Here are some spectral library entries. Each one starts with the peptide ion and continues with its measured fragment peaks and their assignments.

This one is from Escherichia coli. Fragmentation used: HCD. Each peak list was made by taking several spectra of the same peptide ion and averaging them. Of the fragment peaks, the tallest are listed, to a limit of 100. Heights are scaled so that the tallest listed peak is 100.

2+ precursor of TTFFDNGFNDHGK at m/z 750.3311
120.081;100 imm. F
332.161;31 b3-H2O
341.193;29 y3
1003.425;28 y9
185.092;25 b2-H2O
1150.494;23 y10
130.087;22 y1-NH3
267.150;22 int(FF-CO)
203.103;22 b2
175.106;19 a2
888.397;19 y8
774.354;17 y7
204.135;11 y2
221.129;11 int(TF-CO)
1297.560;10 y11
986.399;10 y9-NH3
570.263;9 y5
157.097;9
175.119;7
1133.471;7 y10-NH3
129.103;7 y1-H2O
456.220;7 y4
410.171;7 int(FFD)
871.371;6 y8-NH3
295.144;6 int(FF)
717.331;6 y6
216.098;6
185.129;6
575.749;5 y10(2+)
249.123;5 int(TF)
649.283;5 y11(2+)
985.409;5 y9-H2O
350.171;5 b3
195.088;5 int(HG)
147.113;5 y1
157.133;5
1132.480;4 y10-H2O
201.123;4
323.181;4 y3-H2O
263.103;4 int(FD)
947.365;4
287.138;3
288.134;3
1280.532;3 y11-NH3
543.239;3
159.077;3
141.066;3
136.076;3
421.184;3
700.310;3 y6-NH3
640.771;3 y11-NH3(2+)
235.107;3 int(FD-CO)
502.214;3 y9(2+)
186.124;3 y2-H2O
258.144;2
260.139;2
200.102;2
870.381;2 y8-H2O
187.108;2 y2-NH3
853.363;2
Match probability: 0.99

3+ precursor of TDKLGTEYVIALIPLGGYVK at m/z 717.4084
733.425;100 y7
949.548;61
300.156;60 b6-NH3(2+)
782.417;58
371.193;56
948.546;53
157.134;38
835.463;37
1007.505;26 b9
764.423;21
391.712;21
929.489;20
341.219;19
947.543;18
1062.633;18
272.172;18
846.513;17 y8
1248.696;17
834.457;17
908.436;17 b8
484.277;15
440.288;15
523.289;15 y5
230.115;15
1058.525;14
175.120;14
367.216;14 y7(2+)
587.319;14 int(PLGGYV)
1191.627;13 b11
488.250;13 int(PLGGY)
185.165;13
959.589;13 y9
201.124;12
763.420;12
1002.527;12
1030.632;12 y10
228.135;11 int(LGG)
343.198;11
1061.629;11
442.282;11
504.257;11 b9(2+)
183.150;10
557.310;10
229.118;10
681.430;9
460.256;9
1133.661;9
889.446;9
213.160;9
327.204;8
226.119;8
457.288;8
332.163;8
186.132;8
780.502;8
173.129;8
413.241;8
578.237;8
577.318;8
199.181;7
691.329;7
745.372;7 b7
789.397;7
187.072;7
490.259;7
304.253;7
347.229;7
559.321;7
685.365;7
1272.623;7
456.283;7
553.368;7
933.432;6
555.312;6
215.103;6
341.145;6
215.139;6
187.109;6
636.370;6 y6
560.799;6 b10(2+)
676.386;6
1120.583;6 b10
1304.705;5 b12
966.482;5
439.264;5
258.109;5
890.432;5 b8-H2O
454.721;5 b8(2+)
465.246;5
442.221;5
466.267;5 y4
227.176;5
1079.555;5
183.113;5
213.087;5
171.113;5
325.188;5 int(PLGG)
278.115;5 int(GGY)
568.345;5
253.192;5
Match probability: 0.99

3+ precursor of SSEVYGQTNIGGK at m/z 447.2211
136.076;100 imm. Y
261.156;44 y3
129.103;30 y1-H2O
286.104;29 b3-H2O
110.072;29
304.115;26 b3
361.027;25
102.056;24 imm. E
147.077;24 a2
589.332;20 y6
263.139;19 int(VY)
272.173;19
374.241;18 y4
129.066;18
147.113;17 y1
175.072;17 b2
201.124;16 int(EV-CO)
101.072;15 imm. Q
235.145;15 int(VY-CO)
157.061;13 b2-H2O
488.284;13 y5
175.120;13
204.135;12 y2
403.183;12 b4
120.081;12
130.087;11 y1-NH3
183.113;10
217.083;10 int(SE)
756.401;10 y8-H2O
216.099;10 int(TN)
757.391;8 y8-NH3
229.119;7 int(EV)
359.030;6
774.409;6 y8
375.188;6 a4
186.088;6 int(GQ)
199.072;5 int(SE-H2O)
221.092;5 int(YG)
200.140;5
385.173;5 b4-H2O
700.362;5 y7-NH3
189.087;5 int(SE-CO)
471.258;5 y5-NH3
343.017;4
186.124;4 y2-H2O
226.119;4
349.151;4 int(YGQ)
919.464;4 y9-H2O
739.374;4
167.056;4
316.151;4 int(SEV)
119.050;3
185.092;3
143.118;3
211.108;3 int(EV-H2O)
141.066;3
198.087;3 int(TN-H2O)
193.098;2 int(YG-CO)
298.140;2 int(SEV-H2O)
Match probability: 0.99

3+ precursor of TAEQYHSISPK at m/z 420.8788
145.097;100 a2
555.288;86
110.072;71 imm. H
186.087;49
244.165;49 y2
173.092;48 b2
136.076;45 imm. Y
158.092;42
343.209;42
124.512;39
129.102;37 y1-H2O
101.071;36 imm. Q
147.113;35 y1
433.255;35
120.081;34
285.155;32
124.498;32
301.787;28
124.478;27
124.486;27
175.119;26
102.055;25 imm. E
124.528;24
124.541;22
331.197;21 y3
130.086;21 y1-NH3
531.313;20 y5
124.533;17
201.087;17
124.469;17
226.118;16
668.372;16 y6
124.522;15
143.118;15
124.554;14
249.098;14
226.155;13 y2-H2O
129.066;12
124.548;12
831.435;11 y7
155.081;11 b2-H2O
603.284;11
240.098;11
268.129;11
221.103;10
124.562;10
246.156;10
149.023;10
270.192;10
127.087;10
405.260;9
141.066;9
258.108;8
171.113;8
255.145;8
654.356;7
486.230;7
728.321;7
458.236;6
415.193;6
113.071;6
301.129;6
329.145;5 int(AEQ)
267.145;5
659.349;5
711.293;5
827.367;5
375.199;5
615.275;5
586.257;4
489.241;4
185.092;4
241.081;4
88.040;4
213.087;4
273.134;4
115.087;4
116.071;4
425.214;3 int(HSIS)
227.102;3
627.252;3
147.076;3
112.087;3
225.098;3
471.738;3 y8-NH3(2+)
Match probability: 0.99